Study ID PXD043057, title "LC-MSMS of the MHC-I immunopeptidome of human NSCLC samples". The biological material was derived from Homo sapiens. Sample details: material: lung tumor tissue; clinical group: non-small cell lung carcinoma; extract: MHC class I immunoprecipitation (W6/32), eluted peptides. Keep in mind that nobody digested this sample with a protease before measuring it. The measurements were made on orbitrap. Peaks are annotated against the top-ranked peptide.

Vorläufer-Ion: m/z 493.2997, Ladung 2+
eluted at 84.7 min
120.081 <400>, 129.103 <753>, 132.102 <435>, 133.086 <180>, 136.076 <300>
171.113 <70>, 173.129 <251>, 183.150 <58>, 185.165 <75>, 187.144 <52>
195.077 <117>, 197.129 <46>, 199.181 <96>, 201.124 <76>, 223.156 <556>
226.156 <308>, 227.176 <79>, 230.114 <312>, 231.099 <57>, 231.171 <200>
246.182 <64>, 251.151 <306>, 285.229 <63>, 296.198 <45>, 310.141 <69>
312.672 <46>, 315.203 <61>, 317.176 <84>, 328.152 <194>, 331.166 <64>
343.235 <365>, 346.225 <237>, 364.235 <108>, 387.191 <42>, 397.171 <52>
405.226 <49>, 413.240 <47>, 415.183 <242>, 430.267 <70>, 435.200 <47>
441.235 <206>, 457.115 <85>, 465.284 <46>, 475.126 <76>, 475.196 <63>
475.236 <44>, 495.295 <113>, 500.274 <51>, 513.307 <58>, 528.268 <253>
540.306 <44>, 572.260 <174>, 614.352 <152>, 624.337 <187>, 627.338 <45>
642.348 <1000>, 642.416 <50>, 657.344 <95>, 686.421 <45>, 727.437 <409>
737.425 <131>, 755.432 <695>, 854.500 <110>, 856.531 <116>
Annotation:
y1 132.102
y2 231.171
b3 315.203
b5 513.307
b6 642.348
b7 755.432
b8 854.500
b5-H2O 495.295
b6-H2O 624.337
b6-H2O^2+ 312.672
b7-H2O 737.425
a6 614.352
a7 727.437
int PTE-H2O 310.141
int PTE 328.152
int SPTE 415.183
int PTEI 441.235
int PTEIV 540.306
Best match: KVSPTEIVL (confident)
PTMs: none | Elemental formula: C45H80N10O14 | Monoisotopic mass: 984.5855 Da | Intensity explained: 40% | Backbone bonds with an ion: 5 of 8 | Protein match: Protein NPAT (NPAT, Q14207) | Measured neutral mass: 984.585 Da